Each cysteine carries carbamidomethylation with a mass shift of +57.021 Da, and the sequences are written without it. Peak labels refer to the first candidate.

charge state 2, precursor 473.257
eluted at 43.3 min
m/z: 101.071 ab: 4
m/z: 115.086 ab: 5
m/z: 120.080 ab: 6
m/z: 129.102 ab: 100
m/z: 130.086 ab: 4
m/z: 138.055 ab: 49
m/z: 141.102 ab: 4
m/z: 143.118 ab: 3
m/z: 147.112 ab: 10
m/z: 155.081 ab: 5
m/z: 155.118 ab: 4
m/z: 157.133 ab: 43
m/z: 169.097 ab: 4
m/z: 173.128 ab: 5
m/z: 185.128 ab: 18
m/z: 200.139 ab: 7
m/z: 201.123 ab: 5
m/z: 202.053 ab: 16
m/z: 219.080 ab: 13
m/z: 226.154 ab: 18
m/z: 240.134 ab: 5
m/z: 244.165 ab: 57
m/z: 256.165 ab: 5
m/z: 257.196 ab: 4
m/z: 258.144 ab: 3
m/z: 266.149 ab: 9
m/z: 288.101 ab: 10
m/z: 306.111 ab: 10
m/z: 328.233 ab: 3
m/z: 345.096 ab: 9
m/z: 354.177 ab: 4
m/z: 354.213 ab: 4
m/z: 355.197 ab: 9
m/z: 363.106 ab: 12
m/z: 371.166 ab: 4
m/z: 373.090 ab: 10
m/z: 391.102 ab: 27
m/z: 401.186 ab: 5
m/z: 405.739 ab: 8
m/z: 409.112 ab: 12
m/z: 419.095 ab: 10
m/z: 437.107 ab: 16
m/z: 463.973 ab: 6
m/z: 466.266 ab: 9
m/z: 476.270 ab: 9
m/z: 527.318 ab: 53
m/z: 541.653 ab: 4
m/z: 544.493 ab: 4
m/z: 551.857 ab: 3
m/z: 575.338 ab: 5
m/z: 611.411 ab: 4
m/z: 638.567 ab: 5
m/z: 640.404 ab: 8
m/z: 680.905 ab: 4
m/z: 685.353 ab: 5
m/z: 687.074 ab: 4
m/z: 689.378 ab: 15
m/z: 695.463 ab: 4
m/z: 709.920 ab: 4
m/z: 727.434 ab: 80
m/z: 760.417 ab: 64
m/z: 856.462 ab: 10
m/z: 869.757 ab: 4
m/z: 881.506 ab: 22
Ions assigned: y1-H2O at 129.102; y1-NH3 at 130.086; y1 at 147.112; b2-CH4SO at 155.081; b2 at 219.080; y2-H2O at 226.154; y2 at 244.165; b3-H2O at 288.101; b3 at 306.111; b4-CH4SO at 355.197; b4-H2O at 401.186; y5 at 527.318; y6 at 640.404; y7 at 727.434; y8-H2O at 856.462
Assignment: AM(ox)SLPSVPK
Estimated confidence: high
Theoretical neutral mass: 944.5001 Da | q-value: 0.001 | Source protein: C2 calcium-dependent domain-containing protein 4C (C2CD4C, Q8TF44) | Location: 135-143 | Order not shown by the fragments: A1-M2, P5-V7

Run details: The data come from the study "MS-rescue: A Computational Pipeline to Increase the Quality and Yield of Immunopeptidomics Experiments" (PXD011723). Species of origin: Homo sapiens. The experiment did not involve protease digestion of the sample. The instrument in this experiment was Orbitrap Fusion Lumos.